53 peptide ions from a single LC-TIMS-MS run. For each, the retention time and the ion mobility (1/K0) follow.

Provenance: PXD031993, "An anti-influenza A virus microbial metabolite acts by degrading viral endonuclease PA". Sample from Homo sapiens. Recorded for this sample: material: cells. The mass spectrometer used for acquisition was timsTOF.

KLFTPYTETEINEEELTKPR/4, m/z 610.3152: 44.6 min, 1/K0 0.884
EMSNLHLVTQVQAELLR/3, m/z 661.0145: 67.9 min, 1/K0 0.866
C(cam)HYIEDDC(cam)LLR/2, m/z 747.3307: 33.3 min, 1/K0 1.030
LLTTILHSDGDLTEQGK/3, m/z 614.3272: 45.3 min, 1/K0 0.837
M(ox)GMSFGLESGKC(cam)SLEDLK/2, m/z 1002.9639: 77.0 min, 1/K0 1.196
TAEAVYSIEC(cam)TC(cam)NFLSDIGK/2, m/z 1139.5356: 77.5 min, 1/K0 1.261
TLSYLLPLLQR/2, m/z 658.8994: 80.3 min, 1/K0 0.967
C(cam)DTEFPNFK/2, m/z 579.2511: 37.6 min, 1/K0 0.875
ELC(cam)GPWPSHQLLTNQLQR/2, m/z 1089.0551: 53.7 min, 1/K0 1.220
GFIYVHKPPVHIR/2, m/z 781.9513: 27.1 min, 1/K0 1.073
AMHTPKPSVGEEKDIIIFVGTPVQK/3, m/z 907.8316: 49.5 min, 1/K0 1.066
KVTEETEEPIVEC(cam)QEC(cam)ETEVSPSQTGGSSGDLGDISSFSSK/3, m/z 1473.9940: 50.3 min, 1/K0 1.184
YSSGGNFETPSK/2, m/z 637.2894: 14.4 min, 1/K0 0.917
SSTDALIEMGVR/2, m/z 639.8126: 47.5 min, 1/K0 0.944
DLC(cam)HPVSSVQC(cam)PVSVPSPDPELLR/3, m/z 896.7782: 62.3 min, 1/K0 0.972
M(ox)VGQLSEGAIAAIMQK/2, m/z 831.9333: 63.0 min, 1/K0 1.079
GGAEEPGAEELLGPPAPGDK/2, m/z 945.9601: 43.3 min, 1/K0 1.146
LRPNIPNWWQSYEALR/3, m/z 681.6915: 68.3 min, 1/K0 0.871
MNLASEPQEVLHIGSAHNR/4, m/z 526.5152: 43.4 min, 1/K0 0.829
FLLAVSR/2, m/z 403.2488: 43.4 min, 1/K0 0.787
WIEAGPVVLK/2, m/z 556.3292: 54.7 min, 1/K0 0.874
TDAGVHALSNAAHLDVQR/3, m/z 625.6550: 30.8 min, 1/K0 0.910
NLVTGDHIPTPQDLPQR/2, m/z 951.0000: 43.7 min, 1/K0 1.152
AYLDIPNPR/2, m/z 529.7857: 41.1 min, 1/K0 0.885
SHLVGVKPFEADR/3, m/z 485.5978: 22.3 min, 1/K0 0.832
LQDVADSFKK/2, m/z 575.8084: 19.9 min, 1/K0 0.915
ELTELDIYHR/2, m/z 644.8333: 38.4 min, 1/K0 0.965
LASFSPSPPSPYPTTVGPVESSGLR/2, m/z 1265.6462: 61.0 min, 1/K0 1.336
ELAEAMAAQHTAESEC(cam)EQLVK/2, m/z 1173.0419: 43.5 min, 1/K0 1.343
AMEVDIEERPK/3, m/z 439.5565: 22.9 min, 1/K0 0.768
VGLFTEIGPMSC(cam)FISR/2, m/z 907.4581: 83.4 min, 1/K0 1.123
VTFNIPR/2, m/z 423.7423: 39.4 min, 1/K0 0.766
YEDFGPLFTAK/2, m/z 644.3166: 59.2 min, 1/K0 0.958
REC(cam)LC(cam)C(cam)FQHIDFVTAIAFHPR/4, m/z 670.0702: 63.8 min, 1/K0 0.930
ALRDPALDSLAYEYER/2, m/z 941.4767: 49.8 min, 1/K0 1.154
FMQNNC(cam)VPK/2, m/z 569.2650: 16.5 min, 1/K0 0.888
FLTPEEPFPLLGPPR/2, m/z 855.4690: 81.5 min, 1/K0 1.092
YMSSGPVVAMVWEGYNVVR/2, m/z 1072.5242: 82.1 min, 1/K0 1.226
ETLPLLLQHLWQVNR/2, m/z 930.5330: 82.1 min, 1/K0 1.186
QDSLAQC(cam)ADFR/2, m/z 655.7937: 28.6 min, 1/K0 0.965
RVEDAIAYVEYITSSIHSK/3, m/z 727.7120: 78.6 min, 1/K0 1.012
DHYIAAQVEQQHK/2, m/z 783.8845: 11.8 min, 1/K0 1.086
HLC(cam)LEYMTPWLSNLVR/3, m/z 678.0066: 82.4 min, 1/K0 0.945
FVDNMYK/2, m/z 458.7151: 22.3 min, 1/K0 0.811
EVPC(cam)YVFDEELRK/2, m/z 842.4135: 45.4 min, 1/K0 1.102
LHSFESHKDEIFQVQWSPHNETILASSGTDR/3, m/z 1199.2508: 49.6 min, 1/K0 1.125
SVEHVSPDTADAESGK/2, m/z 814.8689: 9.7 min, 1/K0 1.029
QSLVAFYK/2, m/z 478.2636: 41.4 min, 1/K0 0.833
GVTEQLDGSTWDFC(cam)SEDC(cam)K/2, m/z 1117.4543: 52.5 min, 1/K0 1.194
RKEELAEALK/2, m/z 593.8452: 11.5 min, 1/K0 0.922
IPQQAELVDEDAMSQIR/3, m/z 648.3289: 53.0 min, 1/K0 0.917
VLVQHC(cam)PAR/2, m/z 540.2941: 7.9 min, 1/K0 0.894
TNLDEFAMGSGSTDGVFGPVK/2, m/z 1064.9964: 66.3 min, 1/K0 1.234